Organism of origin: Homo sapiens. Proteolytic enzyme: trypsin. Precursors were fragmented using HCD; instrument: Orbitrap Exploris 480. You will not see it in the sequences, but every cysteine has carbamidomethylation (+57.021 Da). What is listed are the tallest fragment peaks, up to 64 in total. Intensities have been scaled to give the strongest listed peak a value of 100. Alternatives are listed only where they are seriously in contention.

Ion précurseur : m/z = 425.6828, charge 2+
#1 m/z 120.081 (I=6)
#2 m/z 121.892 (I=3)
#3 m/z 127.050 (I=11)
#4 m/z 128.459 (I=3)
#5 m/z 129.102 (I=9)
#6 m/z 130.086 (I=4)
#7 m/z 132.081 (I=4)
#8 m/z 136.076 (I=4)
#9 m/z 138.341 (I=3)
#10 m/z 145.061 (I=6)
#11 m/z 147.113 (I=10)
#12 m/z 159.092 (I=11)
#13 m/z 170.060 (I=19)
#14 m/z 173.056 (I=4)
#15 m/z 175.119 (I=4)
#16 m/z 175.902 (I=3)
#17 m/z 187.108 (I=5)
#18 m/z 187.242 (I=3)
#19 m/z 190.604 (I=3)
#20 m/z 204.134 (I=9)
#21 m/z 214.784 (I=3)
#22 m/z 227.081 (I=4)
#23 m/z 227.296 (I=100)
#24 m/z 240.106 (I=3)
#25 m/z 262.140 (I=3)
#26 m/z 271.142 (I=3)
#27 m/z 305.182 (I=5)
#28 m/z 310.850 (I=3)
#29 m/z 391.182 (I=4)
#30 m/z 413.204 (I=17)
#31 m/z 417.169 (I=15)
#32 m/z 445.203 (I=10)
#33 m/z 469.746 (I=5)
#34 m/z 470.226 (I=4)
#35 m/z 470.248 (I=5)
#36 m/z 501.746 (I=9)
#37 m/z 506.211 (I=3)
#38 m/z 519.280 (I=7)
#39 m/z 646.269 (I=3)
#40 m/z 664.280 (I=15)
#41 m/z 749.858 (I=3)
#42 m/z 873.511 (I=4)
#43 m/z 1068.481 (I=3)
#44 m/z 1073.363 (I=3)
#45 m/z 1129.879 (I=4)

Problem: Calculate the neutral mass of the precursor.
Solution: Taking the proton mass 1.00728 off the m/z and then multiplying by 2 gives 849.351 Da.

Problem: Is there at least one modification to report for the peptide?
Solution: Modifications to report: none.

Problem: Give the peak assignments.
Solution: 417.169 -> p-NH3^2, 664.280 -> y6, 159.092 -> imm. W, 147.113 -> y1, 129.102 -> y1-H2O, 130.086 -> y1-NH3, 391.182 -> y3, 506.211 -> y4, 646.269 -> y6-H2O, 262.140 -> y2

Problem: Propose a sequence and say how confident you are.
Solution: WGTDEDK - very strong, 99%

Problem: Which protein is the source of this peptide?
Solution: Annexin A3 (ANXA3, P12429), residues 190 to 196.

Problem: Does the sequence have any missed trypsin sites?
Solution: There are none.